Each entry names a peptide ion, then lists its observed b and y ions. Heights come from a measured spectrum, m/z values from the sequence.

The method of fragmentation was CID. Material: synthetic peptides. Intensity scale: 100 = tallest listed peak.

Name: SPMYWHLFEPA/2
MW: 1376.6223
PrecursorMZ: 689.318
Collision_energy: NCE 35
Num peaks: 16
316.1326 5 b3
479.1959 4 b4
531.7469 2 b8++
576.3028 3 y5
596.2682 15 b9++
597.2761 4 y9++
644.7946 12 b10++
645.8024 9 y10++
665.2752 4 b5
713.3617 6 y6
802.3341 4 b6
899.4410 8 y7
915.4182 7 b7
1062.4866 32 b8
1191.5292 100 b9
1193.5448 7 y9

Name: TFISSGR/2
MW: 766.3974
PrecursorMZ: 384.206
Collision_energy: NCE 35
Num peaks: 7
249.1234 57 b2
260.1479 2 y5++
319.1725 4 y3
362.2074 17 b3
406.2045 31 y4
449.2395 2 b4
519.2885 100 y5

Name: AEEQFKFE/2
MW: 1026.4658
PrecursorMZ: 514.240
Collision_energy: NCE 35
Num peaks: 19
148.0604 7 y1
201.0870 53 b2
285.6497 2 y4++
295.1288 100 y2
330.1296 25 b3
349.6790 1 y5++
367.1794 3 b6++
414.2003 43 y6++
423.2238 62 y3
440.7136 9 b7++
458.1881 27 b4
478.7216 7 y7++
570.2922 79 y4
605.2566 52 b5
698.3508 50 y5
733.3515 49 b6
827.3934 90 y6
880.4199 54 b7
956.4360 1 y7